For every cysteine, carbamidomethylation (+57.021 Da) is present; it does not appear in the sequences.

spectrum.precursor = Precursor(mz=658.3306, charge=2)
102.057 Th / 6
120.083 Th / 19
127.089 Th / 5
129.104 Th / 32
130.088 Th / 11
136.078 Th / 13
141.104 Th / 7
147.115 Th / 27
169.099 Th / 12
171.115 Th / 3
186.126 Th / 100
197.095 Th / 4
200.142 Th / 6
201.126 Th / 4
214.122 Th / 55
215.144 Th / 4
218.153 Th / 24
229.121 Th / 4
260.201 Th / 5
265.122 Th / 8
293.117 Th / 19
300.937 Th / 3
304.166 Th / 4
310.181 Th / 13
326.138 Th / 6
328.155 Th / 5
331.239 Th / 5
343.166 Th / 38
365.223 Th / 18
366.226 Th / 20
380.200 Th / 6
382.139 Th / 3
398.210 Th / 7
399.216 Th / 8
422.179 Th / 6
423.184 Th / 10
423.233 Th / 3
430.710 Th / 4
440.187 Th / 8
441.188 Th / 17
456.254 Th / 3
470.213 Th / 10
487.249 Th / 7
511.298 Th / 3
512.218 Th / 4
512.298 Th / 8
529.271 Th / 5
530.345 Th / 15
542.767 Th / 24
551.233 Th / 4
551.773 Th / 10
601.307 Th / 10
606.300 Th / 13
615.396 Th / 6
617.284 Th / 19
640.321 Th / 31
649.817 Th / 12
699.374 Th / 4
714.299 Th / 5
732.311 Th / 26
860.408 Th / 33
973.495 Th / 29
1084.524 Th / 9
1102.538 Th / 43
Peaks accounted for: 186.126 is a2 | 214.122 is b2 | 1102.538 is y8 | 343.166 is b3 | 860.408 is y6 | 129.104 is y1-H2O | 973.495 is y7 | 147.115 is y1 | 732.311 is y5 | 542.767 is y8-H2O²⁺ | 120.083 is imm. F | 617.284 is y4 | 136.078 is imm. Y | 310.181 is y2 | 649.817 is precursor-NH3²⁺ | 130.088 is y1-NH3 | 551.773 is y8²⁺ | 470.213 is y3 | 601.307 is y9²⁺ | 1084.524 is y8-H2O | 487.249 is y7²⁺ | 102.057 is imm. E | 326.138 is b3-NH3 | 714.299 is y5-H2O | 699.374 is b6 | 229.121 is int. VE | 430.710 is y6²⁺ | 197.095 is b2-NH3 | 551.233 is int. KDFC | 201.126 is int. VE-CO | 456.254 is b4
Proposed sequence: NVEIKDFCYK
P(correct): 99%
Not ruled out: none
Chemical formula: C59H90N14O18S
Calculated monoisotopic mass: 1314.6278 Da
Precursor mass error: +14.3 ppm
Share of listed intensity explained: 66%
Bonds covered: 9 of 9
Protein: UDP-N-acetylglucosamine 4-epimerase (CKN69_01945, A0A2R7ZYY4)
Residues: 33-42
Protein's organism: Carnobacterium divergens
Measured neutral mass: 1314.647 Da

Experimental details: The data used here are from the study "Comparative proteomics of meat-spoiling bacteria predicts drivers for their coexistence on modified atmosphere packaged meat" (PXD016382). Conditions of this sample: material: bacterial cells; medium: meat simulation medium; time: exponential growth phase. The sample was digested using trypsin. Instrument and fragmentation method: Q Exactive HF-X, HCD.